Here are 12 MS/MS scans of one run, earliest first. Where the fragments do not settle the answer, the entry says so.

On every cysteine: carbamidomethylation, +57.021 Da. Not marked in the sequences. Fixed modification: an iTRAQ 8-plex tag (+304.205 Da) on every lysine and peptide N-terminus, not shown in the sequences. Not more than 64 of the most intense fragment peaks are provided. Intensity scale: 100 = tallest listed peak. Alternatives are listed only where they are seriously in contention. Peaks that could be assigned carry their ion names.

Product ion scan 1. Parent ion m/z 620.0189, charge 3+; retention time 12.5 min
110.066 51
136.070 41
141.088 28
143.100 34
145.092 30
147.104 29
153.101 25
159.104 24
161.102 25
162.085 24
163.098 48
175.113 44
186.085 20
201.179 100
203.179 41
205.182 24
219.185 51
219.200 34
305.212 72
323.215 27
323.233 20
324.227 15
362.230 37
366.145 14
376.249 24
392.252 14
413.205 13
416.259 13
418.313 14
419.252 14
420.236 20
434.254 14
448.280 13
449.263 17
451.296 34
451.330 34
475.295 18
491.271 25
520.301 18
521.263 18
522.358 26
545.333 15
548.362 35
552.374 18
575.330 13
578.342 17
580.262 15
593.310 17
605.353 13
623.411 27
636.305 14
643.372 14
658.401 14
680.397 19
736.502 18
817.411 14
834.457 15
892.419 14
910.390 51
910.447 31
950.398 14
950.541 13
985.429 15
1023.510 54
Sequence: no confident match

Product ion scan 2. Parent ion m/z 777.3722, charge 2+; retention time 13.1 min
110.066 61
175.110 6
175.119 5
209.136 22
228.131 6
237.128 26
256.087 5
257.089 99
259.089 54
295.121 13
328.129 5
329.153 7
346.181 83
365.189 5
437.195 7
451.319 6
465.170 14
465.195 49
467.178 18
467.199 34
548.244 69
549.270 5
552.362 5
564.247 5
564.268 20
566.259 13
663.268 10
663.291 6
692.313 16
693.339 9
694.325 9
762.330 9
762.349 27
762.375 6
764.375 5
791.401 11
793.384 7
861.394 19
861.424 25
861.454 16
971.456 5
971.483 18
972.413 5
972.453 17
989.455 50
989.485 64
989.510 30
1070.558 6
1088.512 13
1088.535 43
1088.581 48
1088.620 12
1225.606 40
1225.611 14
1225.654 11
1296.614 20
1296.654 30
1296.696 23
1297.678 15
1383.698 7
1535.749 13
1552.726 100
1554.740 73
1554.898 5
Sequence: unknown

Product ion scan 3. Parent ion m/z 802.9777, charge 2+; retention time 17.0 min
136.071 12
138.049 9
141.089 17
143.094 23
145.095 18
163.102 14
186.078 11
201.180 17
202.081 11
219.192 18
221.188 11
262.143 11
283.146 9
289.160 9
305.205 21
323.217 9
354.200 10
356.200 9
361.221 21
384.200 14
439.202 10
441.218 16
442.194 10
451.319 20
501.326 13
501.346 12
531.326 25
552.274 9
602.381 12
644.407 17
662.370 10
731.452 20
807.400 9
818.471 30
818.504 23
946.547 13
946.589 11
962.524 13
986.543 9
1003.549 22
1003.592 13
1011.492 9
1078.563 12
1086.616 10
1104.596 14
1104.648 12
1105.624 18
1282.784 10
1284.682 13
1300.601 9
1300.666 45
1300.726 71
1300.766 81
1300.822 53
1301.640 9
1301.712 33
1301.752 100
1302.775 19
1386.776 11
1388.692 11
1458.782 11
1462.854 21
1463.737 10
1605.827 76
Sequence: unidentified

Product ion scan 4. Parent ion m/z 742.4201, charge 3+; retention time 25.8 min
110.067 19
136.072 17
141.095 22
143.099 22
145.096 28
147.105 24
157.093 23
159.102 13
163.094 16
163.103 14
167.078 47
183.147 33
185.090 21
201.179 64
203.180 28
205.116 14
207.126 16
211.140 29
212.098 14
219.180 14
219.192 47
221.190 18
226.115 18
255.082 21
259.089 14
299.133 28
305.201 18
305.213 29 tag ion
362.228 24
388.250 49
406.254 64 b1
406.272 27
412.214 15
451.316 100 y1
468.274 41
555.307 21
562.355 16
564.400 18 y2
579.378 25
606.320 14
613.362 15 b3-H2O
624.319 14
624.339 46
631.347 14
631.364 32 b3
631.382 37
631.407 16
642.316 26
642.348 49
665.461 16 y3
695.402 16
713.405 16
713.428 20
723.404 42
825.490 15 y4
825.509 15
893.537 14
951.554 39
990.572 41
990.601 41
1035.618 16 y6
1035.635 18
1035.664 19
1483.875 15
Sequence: TPQPNFNSPLCTLK
Certainty: 99%

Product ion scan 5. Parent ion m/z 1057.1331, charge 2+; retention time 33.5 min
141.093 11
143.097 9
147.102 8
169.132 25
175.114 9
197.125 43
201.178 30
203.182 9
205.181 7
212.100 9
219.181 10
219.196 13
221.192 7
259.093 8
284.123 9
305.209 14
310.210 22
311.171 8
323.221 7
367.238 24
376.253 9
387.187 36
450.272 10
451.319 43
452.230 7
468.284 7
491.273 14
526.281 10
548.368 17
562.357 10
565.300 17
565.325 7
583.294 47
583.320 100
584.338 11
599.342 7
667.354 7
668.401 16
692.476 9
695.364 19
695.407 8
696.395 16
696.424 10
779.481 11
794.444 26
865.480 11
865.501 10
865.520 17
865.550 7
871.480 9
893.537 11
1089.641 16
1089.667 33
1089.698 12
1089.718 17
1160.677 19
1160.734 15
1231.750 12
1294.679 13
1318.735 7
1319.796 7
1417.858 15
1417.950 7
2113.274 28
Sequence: no peptide assigned

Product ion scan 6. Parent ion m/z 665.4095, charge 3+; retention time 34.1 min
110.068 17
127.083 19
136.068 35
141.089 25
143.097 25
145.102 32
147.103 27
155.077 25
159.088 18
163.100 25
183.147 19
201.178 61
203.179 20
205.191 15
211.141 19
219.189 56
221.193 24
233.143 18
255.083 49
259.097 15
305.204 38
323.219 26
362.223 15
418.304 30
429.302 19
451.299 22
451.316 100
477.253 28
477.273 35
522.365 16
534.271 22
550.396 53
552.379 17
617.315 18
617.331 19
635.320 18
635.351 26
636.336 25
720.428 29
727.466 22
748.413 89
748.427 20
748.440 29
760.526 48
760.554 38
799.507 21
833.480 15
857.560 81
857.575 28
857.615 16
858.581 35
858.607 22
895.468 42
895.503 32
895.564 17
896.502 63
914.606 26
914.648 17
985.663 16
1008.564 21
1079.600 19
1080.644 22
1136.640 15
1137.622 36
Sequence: no peptide assigned

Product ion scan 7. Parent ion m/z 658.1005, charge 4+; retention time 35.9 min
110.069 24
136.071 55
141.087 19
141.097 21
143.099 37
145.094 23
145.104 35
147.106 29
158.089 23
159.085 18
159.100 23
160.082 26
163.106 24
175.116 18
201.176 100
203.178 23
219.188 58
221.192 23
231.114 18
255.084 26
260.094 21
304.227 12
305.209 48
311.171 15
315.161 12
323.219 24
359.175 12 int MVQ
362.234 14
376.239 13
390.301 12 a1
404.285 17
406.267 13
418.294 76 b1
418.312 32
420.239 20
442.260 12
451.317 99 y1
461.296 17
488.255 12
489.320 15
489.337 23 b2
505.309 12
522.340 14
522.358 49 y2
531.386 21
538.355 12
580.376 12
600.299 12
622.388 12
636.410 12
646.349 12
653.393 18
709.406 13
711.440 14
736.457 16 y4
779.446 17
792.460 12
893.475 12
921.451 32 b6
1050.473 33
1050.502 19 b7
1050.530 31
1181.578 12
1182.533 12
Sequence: IASDDDEMVQISGDLDVAK
Certainty: 90%

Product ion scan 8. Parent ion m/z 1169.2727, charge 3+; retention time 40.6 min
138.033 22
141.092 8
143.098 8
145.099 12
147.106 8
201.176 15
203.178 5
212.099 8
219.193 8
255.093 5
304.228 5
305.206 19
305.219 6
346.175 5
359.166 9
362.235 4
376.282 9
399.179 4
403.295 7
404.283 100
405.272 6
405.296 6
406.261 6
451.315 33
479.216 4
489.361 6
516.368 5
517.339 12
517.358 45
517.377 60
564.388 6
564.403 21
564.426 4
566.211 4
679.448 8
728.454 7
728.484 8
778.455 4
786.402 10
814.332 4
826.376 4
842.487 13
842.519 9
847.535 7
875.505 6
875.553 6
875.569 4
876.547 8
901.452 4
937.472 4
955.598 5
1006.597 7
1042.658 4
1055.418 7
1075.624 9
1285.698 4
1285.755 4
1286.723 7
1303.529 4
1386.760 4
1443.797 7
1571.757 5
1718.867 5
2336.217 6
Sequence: no reliable match

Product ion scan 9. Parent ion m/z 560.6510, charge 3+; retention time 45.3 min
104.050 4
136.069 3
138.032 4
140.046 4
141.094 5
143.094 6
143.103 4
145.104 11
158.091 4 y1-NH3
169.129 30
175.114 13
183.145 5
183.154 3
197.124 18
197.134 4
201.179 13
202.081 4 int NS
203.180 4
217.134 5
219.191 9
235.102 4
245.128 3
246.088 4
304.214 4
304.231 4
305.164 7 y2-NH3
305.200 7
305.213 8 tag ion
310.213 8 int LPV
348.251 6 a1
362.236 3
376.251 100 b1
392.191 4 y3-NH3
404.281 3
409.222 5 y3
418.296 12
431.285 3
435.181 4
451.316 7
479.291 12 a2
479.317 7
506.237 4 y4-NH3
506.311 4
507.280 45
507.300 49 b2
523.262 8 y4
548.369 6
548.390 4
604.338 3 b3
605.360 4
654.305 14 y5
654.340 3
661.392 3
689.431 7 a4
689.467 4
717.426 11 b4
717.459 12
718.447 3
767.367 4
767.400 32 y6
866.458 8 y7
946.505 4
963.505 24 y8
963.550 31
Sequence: AMPLPVLMNSFR
Certainty: 99%

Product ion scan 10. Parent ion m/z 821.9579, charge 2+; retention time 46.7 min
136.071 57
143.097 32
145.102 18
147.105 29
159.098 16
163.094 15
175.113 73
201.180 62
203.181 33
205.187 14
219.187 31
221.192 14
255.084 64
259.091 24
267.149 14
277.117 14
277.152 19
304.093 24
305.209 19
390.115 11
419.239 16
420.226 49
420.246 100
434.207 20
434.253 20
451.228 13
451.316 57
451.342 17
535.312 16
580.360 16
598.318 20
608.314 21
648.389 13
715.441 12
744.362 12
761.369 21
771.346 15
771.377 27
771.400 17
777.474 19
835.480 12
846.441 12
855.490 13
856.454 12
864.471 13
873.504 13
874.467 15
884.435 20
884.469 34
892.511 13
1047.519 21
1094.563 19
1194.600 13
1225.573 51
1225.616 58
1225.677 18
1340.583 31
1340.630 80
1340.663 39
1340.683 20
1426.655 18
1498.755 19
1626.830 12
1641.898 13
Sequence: unknown

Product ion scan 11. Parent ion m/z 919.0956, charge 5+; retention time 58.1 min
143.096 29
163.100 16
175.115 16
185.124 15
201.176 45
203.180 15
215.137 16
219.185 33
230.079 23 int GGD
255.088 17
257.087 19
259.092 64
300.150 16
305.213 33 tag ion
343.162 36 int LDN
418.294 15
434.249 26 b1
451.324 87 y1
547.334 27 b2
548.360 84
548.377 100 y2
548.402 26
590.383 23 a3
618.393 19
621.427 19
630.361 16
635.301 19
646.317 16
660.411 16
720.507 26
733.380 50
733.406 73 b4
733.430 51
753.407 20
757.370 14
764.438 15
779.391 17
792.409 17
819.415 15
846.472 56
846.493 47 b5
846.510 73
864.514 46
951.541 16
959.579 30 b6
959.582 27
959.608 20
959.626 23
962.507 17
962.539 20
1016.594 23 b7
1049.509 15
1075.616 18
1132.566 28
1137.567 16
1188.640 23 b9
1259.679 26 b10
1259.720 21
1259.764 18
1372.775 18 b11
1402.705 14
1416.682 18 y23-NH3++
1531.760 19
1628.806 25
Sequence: ELADLIGGDALALADLDNYHPEDGMILANTTSIGMQPK
Certainty: 90%

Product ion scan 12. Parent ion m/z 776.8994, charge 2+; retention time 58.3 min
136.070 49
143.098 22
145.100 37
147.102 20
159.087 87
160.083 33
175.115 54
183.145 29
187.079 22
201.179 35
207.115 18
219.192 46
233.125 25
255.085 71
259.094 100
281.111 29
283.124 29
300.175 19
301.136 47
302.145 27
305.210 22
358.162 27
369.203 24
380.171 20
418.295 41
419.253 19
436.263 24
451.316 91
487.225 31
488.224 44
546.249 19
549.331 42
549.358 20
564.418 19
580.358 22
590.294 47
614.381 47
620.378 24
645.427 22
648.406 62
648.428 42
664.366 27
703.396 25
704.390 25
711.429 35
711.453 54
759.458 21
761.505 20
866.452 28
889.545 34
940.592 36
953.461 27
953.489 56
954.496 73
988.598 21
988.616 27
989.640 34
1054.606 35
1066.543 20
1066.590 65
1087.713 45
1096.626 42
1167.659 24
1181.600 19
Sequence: no peptide assigned

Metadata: In terms of species, the sample is from Arachis hypogaea. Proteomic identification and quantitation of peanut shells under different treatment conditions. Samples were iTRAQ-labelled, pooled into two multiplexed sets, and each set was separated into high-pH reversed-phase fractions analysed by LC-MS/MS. Sample conditions: run type: fraction series; material: shell; extract: high-pH reversed-phase peptide fraction; itraq channels: mixed treatment conditions. Proteolysis was carried out with trypsin. Measured on TripleTOF 5600.